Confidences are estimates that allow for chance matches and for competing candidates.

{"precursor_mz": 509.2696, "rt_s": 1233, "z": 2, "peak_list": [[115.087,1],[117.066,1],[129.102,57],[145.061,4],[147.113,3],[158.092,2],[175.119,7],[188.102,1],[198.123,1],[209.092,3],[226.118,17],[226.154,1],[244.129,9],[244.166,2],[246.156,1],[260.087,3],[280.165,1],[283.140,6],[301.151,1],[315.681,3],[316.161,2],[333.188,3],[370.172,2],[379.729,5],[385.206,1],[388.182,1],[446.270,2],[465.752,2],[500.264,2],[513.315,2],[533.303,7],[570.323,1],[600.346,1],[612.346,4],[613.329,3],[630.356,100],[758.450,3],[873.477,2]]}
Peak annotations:
a2 117.066
b2 145.061
y1-NH3 158.092
y1 175.119
internal KP 226.154
internal DK 244.129
y2 246.156
b3 260.087
internal GDK 301.151
y6++ 315.681
y3-NH3 316.161
y3 333.188
b4-H2O 370.172
y7++ 379.729
internal PSLS 385.206
b4 388.182
y4 446.270
y9++ 465.752
p-H2O++ 500.264
y5 533.303
y6-H2O 612.346
y6-NH3 613.329
y6 630.356
y7 758.450
y8 873.477
Leading candidate: SGDKPSLSAR
Reliability: near certain, 99%
Mods: none | Elemental formula: C41H72N14O16 | Error: -0.4 ppm | Explained intensity: 64% | Backbone bonds with an ion: 9 of 9 | Residues whose order the peaks leave open: none

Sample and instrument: The biological source of the sample is Homo sapiens. Conditions of this sample: clinical group: histologically normal; time: adult; material: CD8+ T cells; extract: SDS-PAGE gel protein fractionation; method: gel fractionation, LTQ Orbitrap Elite; fraction: 18. Enzyme: trypsin. Fragmented using HCD.